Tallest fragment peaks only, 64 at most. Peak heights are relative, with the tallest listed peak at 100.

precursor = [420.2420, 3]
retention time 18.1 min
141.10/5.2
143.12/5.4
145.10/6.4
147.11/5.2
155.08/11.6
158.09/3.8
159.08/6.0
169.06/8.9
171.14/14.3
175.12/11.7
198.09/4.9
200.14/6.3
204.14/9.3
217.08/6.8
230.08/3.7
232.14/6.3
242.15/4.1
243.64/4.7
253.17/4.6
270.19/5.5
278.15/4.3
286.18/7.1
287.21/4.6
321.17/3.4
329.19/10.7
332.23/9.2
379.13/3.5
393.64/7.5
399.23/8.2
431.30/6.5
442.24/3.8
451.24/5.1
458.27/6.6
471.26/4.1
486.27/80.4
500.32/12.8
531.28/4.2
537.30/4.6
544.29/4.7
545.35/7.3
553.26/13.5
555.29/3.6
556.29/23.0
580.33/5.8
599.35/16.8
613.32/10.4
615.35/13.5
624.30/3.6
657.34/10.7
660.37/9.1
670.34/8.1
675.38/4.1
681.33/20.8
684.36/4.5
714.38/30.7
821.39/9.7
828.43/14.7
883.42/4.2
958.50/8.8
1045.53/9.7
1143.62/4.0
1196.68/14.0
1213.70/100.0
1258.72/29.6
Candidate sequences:
#1 LRSEIDNVK[Carbamidomethyl]K [likely]
#2 LRSEIDNVKK[Carbamidomethyl] [long shot]
The fragments leave the site open.
What each peak is under the best match: y1 = 147.11 | b4(2+) = 243.64 | b2-NH3 = 253.17 | y2 = 332.23 | NVK[Carbamidomethyl] internal = 399.23 | y3 = 431.30 | a4 = 458.27 | b4 = 486.27 | y4 = 545.35 | b5 = 599.35 | y5 = 660.37 | b6 = 714.38 | b7 = 828.43 | prec = 1258.72

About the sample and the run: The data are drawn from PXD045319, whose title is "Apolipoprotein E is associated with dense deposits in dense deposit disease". Organism of origin: Homo sapiens. Conditions of this sample: material: laser-microdissected glomeruli (FFPE kidney biopsy); clinical group: dense deposit disease. Proteins were proteolysed with trypsin.